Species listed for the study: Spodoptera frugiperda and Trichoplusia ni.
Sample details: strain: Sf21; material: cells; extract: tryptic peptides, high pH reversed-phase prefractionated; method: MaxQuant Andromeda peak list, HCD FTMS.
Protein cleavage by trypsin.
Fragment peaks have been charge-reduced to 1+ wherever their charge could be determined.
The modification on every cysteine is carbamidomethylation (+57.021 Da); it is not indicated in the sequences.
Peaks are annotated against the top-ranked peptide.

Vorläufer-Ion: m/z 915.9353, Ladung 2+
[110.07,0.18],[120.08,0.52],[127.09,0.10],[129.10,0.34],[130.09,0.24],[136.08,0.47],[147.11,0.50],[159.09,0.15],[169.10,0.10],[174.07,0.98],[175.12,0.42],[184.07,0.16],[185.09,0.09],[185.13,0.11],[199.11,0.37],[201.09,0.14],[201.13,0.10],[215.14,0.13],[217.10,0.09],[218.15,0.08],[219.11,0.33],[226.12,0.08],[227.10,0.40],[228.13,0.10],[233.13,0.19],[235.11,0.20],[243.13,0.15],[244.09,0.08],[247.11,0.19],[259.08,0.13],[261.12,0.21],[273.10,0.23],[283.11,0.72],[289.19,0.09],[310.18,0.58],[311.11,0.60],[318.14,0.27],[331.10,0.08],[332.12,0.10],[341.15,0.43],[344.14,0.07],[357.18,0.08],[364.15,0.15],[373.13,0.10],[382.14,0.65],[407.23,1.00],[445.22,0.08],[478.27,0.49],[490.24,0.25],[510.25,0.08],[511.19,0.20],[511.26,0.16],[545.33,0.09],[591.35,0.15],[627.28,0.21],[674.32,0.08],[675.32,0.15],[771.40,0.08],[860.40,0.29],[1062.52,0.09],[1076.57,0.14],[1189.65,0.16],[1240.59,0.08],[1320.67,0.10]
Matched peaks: 147.11 is y1 | 310.18 is y2 | 407.23 is y3 | 478.27 is y4 | 591.35 is y5 | 1076.57 is y9 | 1189.65 is y10 | 311.11 is b2 | 382.14 is b3 | 511.19 is b4 | 129.10 is y1-H2O | 130.09 is y1-NH3 | 247.11 is b2-CH4SO | 318.14 is b3-CH4SO | 283.11 is a2 | 332.12 is internal AEM | 357.18 is internal ENI | 364.15 is internal YAE | 373.13 is internal EEN | 136.08 is Y immonium
Shortlist: {"M[+15.9949]YAEMLEENILAPYK": "almost certain"}
Molecular formula: C82H127N17O26S2; Theoretical neutral mass: 1829.8580 Da; Precursor mass error: -1.0 ppm; Share of listed intensity explained: 46%; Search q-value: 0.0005; Precursor neutral mass: 1829.856 Da